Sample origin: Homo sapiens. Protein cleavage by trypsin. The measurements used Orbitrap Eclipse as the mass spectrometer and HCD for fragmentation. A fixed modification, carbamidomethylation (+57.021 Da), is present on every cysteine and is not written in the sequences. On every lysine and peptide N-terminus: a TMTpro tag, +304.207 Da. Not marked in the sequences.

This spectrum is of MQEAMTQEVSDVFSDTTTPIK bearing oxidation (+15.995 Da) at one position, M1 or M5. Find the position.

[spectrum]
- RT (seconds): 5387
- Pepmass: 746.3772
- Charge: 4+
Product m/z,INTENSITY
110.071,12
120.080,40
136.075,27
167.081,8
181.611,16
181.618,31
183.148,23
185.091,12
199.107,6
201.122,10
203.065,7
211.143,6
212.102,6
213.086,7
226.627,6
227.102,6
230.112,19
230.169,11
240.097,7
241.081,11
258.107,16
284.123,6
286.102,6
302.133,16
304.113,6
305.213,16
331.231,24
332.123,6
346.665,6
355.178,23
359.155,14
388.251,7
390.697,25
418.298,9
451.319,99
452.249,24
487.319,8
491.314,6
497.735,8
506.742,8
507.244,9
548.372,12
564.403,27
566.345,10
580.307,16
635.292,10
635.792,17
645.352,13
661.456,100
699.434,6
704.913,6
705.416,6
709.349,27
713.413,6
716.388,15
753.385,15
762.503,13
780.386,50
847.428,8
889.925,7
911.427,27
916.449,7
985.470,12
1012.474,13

The fragment evidence, b1 at 452.249, b3 at 709.349 and b4 at 780.386, agrees with M1 but not with M5. Assigned site M1: M(+15.99)QEAMTQEVSDVFSDTTTPIK.

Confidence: 0.99
Peak labels: y1 +K 451.319, y2 +I 564.403, y3 +P 661.456, y3^2 331.231, y4 +T 762.503, b1 +M(+15.99) 452.249, b2 +Q 580.307, b3 +E 709.349, b4 +A 780.386, b5 +M 911.427, b6 +T 1012.474, b3-64 645.352, b4-64 716.388, b5-64 847.428, PI-28 internal 183.148, TP internal 199.107, SD internal 203.065, PI internal 211.143, TQ-18 internal 212.102, TQ internal 230.112, QE-18 internal 240.097, QE internal 258.107, VSD-18 internal 284.123, SDT-18 internal 286.102, VSD internal 302.133, SDT internal 304.113, TQE internal 359.155, imm. F 120.080, tag ion 305.213